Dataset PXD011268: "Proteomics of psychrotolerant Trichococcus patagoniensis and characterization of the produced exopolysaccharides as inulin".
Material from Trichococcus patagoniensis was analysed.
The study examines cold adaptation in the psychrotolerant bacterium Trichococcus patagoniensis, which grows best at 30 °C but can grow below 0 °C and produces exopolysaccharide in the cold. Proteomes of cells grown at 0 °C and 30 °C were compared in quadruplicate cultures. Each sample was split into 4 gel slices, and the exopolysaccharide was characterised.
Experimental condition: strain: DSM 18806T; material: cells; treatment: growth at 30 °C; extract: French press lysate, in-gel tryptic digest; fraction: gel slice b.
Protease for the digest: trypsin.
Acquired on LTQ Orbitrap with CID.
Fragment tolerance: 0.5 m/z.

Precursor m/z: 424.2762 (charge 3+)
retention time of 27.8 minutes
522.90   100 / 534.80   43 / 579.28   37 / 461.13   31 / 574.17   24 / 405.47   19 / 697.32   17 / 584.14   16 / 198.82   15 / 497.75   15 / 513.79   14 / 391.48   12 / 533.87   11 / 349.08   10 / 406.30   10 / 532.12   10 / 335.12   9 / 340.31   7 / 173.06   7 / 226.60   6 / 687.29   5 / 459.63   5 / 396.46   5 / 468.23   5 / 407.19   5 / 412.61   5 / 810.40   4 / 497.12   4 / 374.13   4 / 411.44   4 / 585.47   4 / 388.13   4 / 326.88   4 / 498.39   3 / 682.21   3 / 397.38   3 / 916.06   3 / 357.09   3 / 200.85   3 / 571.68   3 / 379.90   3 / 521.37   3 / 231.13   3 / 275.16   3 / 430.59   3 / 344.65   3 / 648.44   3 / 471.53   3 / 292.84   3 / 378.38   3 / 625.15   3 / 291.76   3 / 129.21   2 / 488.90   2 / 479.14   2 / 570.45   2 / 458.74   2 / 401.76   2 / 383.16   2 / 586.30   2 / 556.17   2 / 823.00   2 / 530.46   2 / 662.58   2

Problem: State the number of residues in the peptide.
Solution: Length: 12 residues.

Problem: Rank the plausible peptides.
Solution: LIKTQLLSGGLK
Reliability: high

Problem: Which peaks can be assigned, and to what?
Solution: 522.90 is y10^2+, 579.28 is y11^2+, 461.13 is y5, 574.17 is y6, 405.47 is b7^2+, 697.32 is b6, 584.14 is b5, 497.75 is b10-17^2+ or b10-18^2+, 513.79 is y10-18^2+, 349.08 is b6^2+ or y10^3+, 335.12 is y7-18^2+, 687.29 is y7, 810.40 is b7, 374.13 is y4, 357.09 is y4-17, 458.74 is y9^2+

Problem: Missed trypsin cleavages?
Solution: Cleavage was missed after K3, for a total of 1.